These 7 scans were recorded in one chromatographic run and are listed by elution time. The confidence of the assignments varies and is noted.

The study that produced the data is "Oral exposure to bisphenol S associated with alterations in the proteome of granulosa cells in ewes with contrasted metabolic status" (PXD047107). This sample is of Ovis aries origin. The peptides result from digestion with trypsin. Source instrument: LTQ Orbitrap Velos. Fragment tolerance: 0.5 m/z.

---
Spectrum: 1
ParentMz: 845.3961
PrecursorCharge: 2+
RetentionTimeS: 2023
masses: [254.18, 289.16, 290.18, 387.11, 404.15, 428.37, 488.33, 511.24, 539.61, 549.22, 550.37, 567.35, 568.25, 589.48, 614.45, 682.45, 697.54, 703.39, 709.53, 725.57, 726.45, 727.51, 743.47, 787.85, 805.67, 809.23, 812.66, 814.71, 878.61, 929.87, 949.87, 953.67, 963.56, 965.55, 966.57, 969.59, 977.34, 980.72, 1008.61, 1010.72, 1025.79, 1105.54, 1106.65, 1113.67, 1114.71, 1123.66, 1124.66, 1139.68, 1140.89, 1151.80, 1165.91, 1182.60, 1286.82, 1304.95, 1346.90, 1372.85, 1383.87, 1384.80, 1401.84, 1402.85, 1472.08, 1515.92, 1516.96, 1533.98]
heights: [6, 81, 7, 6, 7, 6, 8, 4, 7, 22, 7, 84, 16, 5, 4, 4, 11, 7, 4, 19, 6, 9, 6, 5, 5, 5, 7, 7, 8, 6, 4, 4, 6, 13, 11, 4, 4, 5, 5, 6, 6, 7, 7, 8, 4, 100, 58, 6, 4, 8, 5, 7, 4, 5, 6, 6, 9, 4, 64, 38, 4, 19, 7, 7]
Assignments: nothing assigned
What it could be: not identified

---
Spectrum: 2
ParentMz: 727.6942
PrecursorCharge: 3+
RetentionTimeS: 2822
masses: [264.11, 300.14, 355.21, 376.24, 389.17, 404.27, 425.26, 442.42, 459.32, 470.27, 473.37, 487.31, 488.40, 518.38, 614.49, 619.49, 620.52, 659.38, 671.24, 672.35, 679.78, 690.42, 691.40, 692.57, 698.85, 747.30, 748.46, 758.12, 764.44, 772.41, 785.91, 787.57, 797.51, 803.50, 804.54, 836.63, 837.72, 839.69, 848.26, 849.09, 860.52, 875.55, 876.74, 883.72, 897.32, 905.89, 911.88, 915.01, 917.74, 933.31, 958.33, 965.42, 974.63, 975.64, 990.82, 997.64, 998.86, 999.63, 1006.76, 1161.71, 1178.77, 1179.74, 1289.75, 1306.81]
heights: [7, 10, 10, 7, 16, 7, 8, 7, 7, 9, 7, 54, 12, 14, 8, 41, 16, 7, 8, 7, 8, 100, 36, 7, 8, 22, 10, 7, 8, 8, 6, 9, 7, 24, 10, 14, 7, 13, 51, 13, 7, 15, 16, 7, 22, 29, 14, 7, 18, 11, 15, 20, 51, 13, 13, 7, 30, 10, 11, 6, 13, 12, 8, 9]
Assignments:
404.27 → y(4)
518.38 → y(5) +N
619.49 → y(6) +T
690.42 → y(7) +A
803.50 → y(8) +I
974.63 → y(10) +GN
1178.77 → y(12) +GF
1306.81 → y(13) +Q
848.26 → y(16) 2+ +PYK
905.89 → y(17) 2+ +D
998.86 → y(18) 2+ +W
487.31 → b(3) +(cam)-KWD
875.55 → b(6) +PYK
1161.71 → y(12)-NH3
1289.75 → y(13)-NH3
355.21 → b(2)-NH3
470.27 → b(3)-NH3
488.40 → b(3) isotope
620.52 → y(6) isotope
691.40 → y(7) isotope
804.54 → y(8) isotope
1179.74 → y(12) isotope
What it could be: {"(cam)-KWDPYKQGFGNIATNAEGK": "weak, 50%", "K(cam)WDPYKQGFGNIATNAEGK": "very weak, 35%"}

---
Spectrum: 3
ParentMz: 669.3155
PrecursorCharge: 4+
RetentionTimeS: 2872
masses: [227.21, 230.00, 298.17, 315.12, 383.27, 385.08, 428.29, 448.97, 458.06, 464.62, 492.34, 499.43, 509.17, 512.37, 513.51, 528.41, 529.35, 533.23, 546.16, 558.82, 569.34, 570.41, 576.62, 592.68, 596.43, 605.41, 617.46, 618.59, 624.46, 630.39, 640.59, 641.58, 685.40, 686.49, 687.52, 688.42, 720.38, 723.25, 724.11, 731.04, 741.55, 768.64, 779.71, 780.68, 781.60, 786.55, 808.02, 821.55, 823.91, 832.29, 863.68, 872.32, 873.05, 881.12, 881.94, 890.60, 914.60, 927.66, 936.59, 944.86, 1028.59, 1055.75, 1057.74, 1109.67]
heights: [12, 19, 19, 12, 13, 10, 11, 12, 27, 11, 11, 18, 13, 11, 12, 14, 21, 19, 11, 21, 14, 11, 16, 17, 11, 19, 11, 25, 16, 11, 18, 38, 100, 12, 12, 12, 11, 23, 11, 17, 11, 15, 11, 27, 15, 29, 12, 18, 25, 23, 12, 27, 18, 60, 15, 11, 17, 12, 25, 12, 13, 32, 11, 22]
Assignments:
605.41 → y(5)
720.38 → y(6) +D
821.55 → y(7) +T
1055.75 → y(9) +SF
528.41 → y(9) 2+
780.68 → y(13) 2+
823.91 → y(14) 2+ +S
881.12 → y(15) 2+ +N
529.35 → b(4)
685.40 → b(6) +GV
786.55 → b(7) +T
914.60 → b(8) +Q
458.06 → b(8) 2+
1028.59 → b(9) +N
927.66 → b(16) 2+
512.37 → b(4)-NH3
569.34 → b(5)-NH3
686.49 → b(6) isotope
What it could be: {"WKVDGVTQNSNFQN(deam)SFTDQDSKK": "moderate, 65%", "WKVDGVTQNSN(deam)FQNSFTDQDSKK": "very weak, 15%", "WKVDGVTQNSNFQ(deam)NSFTDQDSKK": "very weak, 10%"}

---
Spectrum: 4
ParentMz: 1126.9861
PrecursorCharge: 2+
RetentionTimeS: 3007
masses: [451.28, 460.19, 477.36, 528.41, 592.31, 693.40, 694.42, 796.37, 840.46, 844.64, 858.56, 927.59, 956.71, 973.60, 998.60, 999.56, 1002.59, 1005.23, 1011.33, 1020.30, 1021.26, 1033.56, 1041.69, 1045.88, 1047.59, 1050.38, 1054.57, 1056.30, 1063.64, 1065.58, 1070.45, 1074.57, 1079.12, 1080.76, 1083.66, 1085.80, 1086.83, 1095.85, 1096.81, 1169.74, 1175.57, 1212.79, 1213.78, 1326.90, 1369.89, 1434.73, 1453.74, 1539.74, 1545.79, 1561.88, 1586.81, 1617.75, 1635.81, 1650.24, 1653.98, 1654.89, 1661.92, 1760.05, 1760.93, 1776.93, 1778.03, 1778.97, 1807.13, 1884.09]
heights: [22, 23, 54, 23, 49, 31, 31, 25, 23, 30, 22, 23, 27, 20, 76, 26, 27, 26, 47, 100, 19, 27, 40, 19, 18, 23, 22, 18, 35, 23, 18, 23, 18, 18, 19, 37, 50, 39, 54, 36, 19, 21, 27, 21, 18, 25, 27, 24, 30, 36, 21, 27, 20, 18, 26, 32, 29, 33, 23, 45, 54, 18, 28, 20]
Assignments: nothing assigned
What it could be: no reliable match

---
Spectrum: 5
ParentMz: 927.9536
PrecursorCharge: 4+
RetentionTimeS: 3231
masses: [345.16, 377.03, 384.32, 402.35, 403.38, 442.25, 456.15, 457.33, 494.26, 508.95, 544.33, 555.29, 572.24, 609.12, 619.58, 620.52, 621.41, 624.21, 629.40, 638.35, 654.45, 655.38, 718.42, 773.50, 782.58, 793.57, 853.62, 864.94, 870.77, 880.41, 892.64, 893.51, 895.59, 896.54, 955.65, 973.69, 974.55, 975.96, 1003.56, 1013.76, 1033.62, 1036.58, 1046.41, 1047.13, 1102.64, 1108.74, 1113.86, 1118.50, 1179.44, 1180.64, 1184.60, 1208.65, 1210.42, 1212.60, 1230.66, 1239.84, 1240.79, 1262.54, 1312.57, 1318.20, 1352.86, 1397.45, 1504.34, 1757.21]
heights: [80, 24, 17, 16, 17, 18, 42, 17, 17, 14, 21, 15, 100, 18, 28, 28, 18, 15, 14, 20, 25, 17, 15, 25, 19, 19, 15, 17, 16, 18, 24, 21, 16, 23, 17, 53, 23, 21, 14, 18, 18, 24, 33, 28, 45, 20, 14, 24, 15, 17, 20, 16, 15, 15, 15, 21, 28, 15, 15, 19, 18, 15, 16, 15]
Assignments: nothing assigned
What it could be: no peptide assigned

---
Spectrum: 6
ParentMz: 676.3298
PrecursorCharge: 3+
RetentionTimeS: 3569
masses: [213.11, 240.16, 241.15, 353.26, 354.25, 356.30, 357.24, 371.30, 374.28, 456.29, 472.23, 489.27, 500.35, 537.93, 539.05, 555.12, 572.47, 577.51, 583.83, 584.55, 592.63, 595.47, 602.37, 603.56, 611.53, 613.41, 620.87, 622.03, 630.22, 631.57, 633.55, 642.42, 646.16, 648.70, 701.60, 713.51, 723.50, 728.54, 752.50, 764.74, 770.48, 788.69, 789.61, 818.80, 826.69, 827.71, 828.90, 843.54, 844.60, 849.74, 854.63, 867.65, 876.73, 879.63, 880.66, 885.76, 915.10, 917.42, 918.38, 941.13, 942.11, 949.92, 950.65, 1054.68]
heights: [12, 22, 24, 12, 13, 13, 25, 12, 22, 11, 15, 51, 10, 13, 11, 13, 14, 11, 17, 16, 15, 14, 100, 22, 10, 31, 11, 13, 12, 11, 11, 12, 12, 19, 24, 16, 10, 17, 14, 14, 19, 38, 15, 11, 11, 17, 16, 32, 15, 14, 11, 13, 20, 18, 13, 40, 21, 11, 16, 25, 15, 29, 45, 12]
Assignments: nothing assigned
What it could be: unassigned

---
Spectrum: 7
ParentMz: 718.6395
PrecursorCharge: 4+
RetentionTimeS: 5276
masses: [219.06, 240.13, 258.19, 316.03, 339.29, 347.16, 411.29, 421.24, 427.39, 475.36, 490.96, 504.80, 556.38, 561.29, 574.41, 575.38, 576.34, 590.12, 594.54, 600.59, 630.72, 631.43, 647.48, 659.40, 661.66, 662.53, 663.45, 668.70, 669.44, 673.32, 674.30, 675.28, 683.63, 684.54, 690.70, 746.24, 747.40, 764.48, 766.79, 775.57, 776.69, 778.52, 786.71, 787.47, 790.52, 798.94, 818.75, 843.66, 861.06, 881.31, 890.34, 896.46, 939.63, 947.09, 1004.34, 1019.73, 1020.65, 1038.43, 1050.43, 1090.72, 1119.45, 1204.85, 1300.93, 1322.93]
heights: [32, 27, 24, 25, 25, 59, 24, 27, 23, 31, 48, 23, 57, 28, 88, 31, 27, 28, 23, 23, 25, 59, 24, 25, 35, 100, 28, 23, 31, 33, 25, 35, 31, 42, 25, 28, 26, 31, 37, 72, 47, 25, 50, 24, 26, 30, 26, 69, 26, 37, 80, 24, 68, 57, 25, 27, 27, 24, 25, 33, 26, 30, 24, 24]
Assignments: nothing assigned
What it could be: no peptide assigned